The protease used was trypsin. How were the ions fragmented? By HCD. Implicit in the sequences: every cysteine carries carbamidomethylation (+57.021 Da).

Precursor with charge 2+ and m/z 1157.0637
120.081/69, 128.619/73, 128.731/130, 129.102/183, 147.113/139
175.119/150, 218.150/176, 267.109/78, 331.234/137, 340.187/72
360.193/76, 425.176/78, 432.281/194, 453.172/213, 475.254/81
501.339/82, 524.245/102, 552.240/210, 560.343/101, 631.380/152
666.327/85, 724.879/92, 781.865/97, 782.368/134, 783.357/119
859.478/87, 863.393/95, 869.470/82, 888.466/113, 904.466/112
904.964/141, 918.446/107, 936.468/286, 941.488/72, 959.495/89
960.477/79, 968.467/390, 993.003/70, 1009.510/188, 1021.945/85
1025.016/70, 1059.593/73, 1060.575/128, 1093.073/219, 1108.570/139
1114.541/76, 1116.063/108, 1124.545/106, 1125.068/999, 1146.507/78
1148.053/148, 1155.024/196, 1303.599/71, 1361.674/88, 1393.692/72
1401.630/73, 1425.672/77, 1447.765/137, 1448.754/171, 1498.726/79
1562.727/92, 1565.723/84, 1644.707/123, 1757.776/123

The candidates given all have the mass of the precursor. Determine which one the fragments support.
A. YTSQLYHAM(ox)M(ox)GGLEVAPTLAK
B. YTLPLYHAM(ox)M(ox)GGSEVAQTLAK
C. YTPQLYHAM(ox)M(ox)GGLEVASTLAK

B, which is YTLPLYHAM(ox)M(ox)GGSEVAQTLAK. Matching the b and y ions to the spectrum gives 5 for A, 17 for B and 5 for C.

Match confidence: confident, 99%
Labelled peaks: [(129.10, "y1-H2O+"), (147.11, "y1+"), (218.15, "y2+"), (331.23, "y3+"), (360.19, "b3-H2O+"), (432.28, "y4+"), (475.25, "b4+"), (560.34, "y5+"), (631.38, "y6+"), (781.87, "y15++"), (782.37, "y15++ isotope"), (859.48, "y8+"), (863.39, "y16++"), (888.47, "b7+"), (936.47, "y18-CH4SO++"), (941.49, "b8-H2O+"), (959.50, "b8+"), (968.47, "y18++"), (993.00, "y19-CH4SO++"), (1025.02, "y19++"), (1060.58, "y11+"), (1125.07, "precursor-CH4SO++"), (1148.05, "precursor-H2O++"), (1361.67, "y14-CH4SO+"), (1425.67, "y14+"), (1498.73, "y15-CH4SO+"), (1562.73, "y15+")]